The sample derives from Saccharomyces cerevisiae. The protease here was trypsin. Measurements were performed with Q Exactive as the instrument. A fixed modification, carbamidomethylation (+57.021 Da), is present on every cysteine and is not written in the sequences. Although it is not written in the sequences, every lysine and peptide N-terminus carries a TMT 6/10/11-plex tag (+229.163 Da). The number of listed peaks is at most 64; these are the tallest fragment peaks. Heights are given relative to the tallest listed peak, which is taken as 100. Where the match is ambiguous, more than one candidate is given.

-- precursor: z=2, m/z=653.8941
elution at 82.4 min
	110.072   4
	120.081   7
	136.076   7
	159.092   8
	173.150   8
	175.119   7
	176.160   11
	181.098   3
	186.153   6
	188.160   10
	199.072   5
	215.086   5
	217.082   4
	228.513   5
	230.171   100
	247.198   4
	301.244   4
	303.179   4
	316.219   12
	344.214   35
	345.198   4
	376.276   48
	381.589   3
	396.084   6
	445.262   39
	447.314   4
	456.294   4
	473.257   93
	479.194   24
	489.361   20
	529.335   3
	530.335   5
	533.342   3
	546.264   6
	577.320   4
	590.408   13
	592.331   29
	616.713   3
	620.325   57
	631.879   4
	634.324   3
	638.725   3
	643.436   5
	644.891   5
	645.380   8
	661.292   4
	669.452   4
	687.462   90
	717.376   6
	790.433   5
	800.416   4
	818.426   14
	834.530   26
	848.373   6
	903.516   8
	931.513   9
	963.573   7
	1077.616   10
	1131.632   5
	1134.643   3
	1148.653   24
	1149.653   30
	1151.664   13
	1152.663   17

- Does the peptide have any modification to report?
  None to report.

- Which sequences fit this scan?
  {"NEFPTLK": "confident, 99%"}

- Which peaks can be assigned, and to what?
  - whole tag, 230.171
- b2, 473.257
- y4, 687.462
- b3, 620.325
- y1, 376.276
- a2, 445.262
- b1, 344.214
- a3, 592.331
- y5, 834.530
- y2, 489.361
- b5, 818.426
- y3, 590.408
- a1, 316.219
- b6, 931.513
- p-NH3++, 645.380
- a6, 903.516
- immonium F, 120.081
- y6, 963.573
- b4, 717.376
- p-H2O++, 644.891
- a5, 790.433
- b5-H2O, 800.416
- y4-H2O, 669.452